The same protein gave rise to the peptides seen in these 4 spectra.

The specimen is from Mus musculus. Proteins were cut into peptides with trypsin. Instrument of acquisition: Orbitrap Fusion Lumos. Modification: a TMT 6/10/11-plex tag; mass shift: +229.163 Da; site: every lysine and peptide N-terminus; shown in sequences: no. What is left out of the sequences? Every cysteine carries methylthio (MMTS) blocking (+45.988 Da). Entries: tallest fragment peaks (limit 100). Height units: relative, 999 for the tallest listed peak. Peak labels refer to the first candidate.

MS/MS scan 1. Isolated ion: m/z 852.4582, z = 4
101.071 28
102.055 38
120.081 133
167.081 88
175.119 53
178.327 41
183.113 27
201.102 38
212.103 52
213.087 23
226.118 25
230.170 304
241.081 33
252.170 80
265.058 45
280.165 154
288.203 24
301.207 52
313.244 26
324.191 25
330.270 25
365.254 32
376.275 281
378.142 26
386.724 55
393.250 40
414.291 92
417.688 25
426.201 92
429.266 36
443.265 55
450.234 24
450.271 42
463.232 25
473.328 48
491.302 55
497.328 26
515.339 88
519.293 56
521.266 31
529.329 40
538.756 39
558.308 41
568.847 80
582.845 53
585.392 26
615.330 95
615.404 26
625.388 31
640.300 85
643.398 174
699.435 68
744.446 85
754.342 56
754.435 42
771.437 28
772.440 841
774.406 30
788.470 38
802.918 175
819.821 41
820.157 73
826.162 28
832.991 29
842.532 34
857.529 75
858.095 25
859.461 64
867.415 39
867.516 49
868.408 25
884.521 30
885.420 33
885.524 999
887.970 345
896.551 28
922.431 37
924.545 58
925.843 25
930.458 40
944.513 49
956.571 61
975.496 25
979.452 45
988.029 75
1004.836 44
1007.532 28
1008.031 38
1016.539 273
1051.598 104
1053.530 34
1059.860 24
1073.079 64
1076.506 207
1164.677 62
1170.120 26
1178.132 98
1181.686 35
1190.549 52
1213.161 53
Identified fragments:
- 376.275: y1
- 491.302: y2
- 640.300: y3
- 754.342: y4
- 426.201: y5 2+
- 922.431: y6
- 979.452: y7
- 1076.506: y8
- 538.756: y8 2+
- 1190.549: y9
- 774.406: y10 2+
- 802.918: y11 2+
- 859.461: y12 2+
- 887.970: y13 2+
- 944.513: y14 2+
- 988.029: y15 2+
- 1016.539: y16 2+
- 1073.079: y17 2+
- 301.207: b1
- 414.291: b2
- 515.339: b3
- 643.398: b4
- 772.440: b5
- 885.524: b6
- 417.688: y5-NH3 2+
- 1007.532: y16-H2O 2+
- 1008.031: y16-NH3 2+
- 497.328: b3-H2O
- 625.388: b4-H2O
- 754.435: b5-H2O
- 867.516: b6-H2O
- 1051.598: b8-H3PO4
- 1164.677: b9-H3PO4
- 615.404: a4
- 744.446: a5
- 857.529: a6
- 212.103: internal-NP
- 226.118: internal-PGA
- 265.058: internal-PS(ph)
- 378.142: internal-LPS(ph)
- 529.329: internal-GKN
- 585.392: internal-GLGK
- 101.071: Imm-Q
- 102.055: Imm-E
- 230.170: intact tag
Peptide call: AITQELPS(ph)LLGSIGLGKNPGAPNCDK, almost certain, 99%

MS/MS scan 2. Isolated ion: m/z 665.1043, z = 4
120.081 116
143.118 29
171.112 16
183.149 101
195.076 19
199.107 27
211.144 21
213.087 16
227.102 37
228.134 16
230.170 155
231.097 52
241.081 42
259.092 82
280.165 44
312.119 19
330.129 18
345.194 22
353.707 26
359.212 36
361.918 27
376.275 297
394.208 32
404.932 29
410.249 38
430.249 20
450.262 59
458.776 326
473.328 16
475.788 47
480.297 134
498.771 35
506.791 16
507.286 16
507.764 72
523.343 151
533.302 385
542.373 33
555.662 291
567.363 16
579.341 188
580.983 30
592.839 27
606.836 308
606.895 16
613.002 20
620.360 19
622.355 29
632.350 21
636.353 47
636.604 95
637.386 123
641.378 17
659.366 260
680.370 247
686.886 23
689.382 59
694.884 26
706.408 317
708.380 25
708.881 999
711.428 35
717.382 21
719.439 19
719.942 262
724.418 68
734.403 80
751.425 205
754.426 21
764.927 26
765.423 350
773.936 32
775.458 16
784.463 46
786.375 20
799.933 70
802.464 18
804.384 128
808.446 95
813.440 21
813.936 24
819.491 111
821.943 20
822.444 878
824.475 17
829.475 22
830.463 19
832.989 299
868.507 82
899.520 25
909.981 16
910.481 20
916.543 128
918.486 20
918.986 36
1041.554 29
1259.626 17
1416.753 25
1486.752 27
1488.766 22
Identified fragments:
- 376.275: y1
- 523.343: y2
- 637.386: y3
- 804.384: y4
- 507.764: y6 2+
- 359.212: b1
- 430.249: b2
- 475.788: b4 2+
- 533.302: b5 2+
- 606.836: b6 2+
- 680.370: b7 2+
- 1416.753: b8
- 708.881: b8 2+
- 765.423: b9 2+
- 822.444: b10 2+
- 620.360: y3-NH3
- 706.408: y4-H3PO4
- 786.375: y4-H2O
- 353.707: y4-H3PO4 2+
- 819.491: y5-H3PO4
- 410.249: y5-H3PO4 2+
- 916.543: y6-H3PO4
- 458.776: y6-H3PO4 2+
- 813.440: b10-H2O 2+
- 813.936: b10-NH3 2+
- 143.118: internal-GI-CO
- 171.112: internal-GI
- 183.149: internal-PI-CO
- 211.144: internal-PI
- 228.134: internal-IN
- 636.353: internal-YKD
- 120.081: Imm-F
- 230.170: intact tag
Peptide call: EAYKDFFGINPIS(ph)NFK, almost certain, 99%

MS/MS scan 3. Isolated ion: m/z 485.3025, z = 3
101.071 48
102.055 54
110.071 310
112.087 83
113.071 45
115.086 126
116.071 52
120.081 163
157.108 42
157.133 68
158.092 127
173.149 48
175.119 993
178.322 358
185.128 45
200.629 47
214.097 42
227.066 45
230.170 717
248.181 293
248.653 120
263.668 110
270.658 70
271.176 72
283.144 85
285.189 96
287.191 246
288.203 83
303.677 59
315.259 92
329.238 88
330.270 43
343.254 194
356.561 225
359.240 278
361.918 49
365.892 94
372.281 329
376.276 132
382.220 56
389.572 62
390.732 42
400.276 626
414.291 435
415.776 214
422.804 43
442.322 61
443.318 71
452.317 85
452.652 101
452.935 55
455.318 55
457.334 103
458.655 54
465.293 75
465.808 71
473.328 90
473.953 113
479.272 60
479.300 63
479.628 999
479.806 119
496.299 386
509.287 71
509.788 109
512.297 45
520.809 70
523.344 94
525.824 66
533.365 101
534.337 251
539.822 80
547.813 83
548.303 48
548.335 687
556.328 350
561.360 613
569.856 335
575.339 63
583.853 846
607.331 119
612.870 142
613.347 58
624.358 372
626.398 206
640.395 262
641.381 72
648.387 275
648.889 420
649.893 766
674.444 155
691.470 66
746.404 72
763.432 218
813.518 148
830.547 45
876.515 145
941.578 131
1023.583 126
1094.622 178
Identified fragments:
- 175.119: y1
- 288.203: y2
- 359.240: y3
- 496.299: y4
- 248.653: y4 2+
- 624.358: y5
- 390.732: y6 2+
- 520.809: y8 2+
- 556.328: y9 2+
- 343.254: b1
- 414.291: b2
- 561.360: b3
- 674.444: b4
- 830.547: b5
- 415.776: b5 2+
- 479.806: b6 2+
- 548.335: b7 2+
- 583.853: b8 2+
- 640.395: b9 2+
- 157.108: y1-H2O
- 158.092: y1-NH3
- 271.176: y2-NH3
- 479.272: y4-NH3
- 607.331: y5-NH3
- 763.432: y6-NH3
- 382.220: y6-NH3 2+
- 876.515: y7-NH3
- 1023.583: y8-NH3
- 512.297: y8-NH3 2+
- 1094.622: y9-NH3
- 547.813: y9-NH3 2+
- 813.518: b5-NH3
- 941.578: b6-NH3
- 539.822: b7-NH3 2+
- 575.339: b8-NH3 2+
- 315.259: a1
- 533.365: a3
- 479.300: parent-H2O 3+
- 479.628: parent-NH3 3+
- 157.133: internal-AI-CO
- 185.128: internal-AI
- 101.071: Imm-Q
- 110.071: Imm-H
- 112.087: Imm-R-NH3
- 120.081: Imm-F
- 230.170: intact tag
Peptide call: IAFIRQHAIR, almost certain, 99%

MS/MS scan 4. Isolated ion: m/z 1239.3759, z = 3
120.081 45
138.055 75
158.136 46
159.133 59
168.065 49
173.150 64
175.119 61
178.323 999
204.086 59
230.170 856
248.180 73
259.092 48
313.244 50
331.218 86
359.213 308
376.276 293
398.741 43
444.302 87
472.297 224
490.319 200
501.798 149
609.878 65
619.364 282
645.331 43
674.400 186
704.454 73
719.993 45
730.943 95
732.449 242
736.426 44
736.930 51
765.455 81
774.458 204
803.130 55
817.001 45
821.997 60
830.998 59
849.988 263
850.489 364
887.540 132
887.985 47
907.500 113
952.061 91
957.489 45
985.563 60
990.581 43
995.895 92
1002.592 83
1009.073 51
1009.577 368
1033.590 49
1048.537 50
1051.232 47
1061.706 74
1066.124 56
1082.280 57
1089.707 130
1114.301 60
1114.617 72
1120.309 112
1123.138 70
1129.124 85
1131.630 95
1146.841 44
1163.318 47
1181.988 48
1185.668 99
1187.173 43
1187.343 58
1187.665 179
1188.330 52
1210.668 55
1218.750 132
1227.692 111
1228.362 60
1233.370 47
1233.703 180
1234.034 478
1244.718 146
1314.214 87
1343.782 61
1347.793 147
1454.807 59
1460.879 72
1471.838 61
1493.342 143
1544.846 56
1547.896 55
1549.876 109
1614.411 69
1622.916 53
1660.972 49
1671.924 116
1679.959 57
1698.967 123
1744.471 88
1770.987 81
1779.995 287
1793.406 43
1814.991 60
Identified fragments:
- 376.276: y1
- 490.319: y2
- 1002.592: y6
- 501.798: y6 2+
- 1131.630: y7
- 1244.718: y8
- 1343.782: y9
- 1471.838: y10
- 736.426: y10 2+
- 1698.967: y12
- 849.988: y12 2+
- 907.500: y13 2+
- 1314.214: y20 2+
- 1622.916: y23 2+
- 1082.280: y23 3+
- 359.213: b1
- 472.297: b2
- 619.364: b3
- 732.449: b4
- 1089.707: b5
- 1218.750: b6
- 609.878: b6 2+
- 1347.793: b7
- 674.400: b7 2+
- 1460.879: b8
- 730.943: b8 2+
- 1547.896: b9
- 774.458: b9 2+
- 830.998: b10 2+
- 887.540: b11 2+
- 952.061: b12 2+
- 1009.577: b13 2+
- 1066.124: b14 2+
- 1123.138: b15 2+
- 1187.173: b16 2+
- 985.563: y6-NH3
- 1227.692: y8-NH3
- 1454.807: y10-NH3
- 1614.411: y23-NH3 2+
- 765.455: b9-H2O 2+
- 821.997: b10-H2O 2+
- 331.218: a1
- 444.302: a2
- 704.454: a4
- 1061.706: a5
- 1233.370: parent-H2O 3+
- 1233.703: parent-NH3 3+
- 259.092: internal-EE
- 120.081: Imm-F
- 230.170: intact tag
- 736.930: y10 2+ 13C
- 850.489: y12 2+ 13C
- 1234.034: parent-NH3 3+ 13C
Peptide call: ELFLKEEISLLEDLNQVIENRLENK, almost certain, 99%

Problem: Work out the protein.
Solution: Sarcalumenin (Srl, Q7TQ48).

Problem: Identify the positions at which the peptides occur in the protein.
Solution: ELFLKEEISLLEDLNQVIENRLENK (304-328), IAFIRQHAIR (329-338), EAYKDFFGINPISNFK (398-413), AITQELPSLLGSIGLGKNPGAPNCDK (433-458).

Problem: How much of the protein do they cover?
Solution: 16% of the protein: 77 of 472 residues.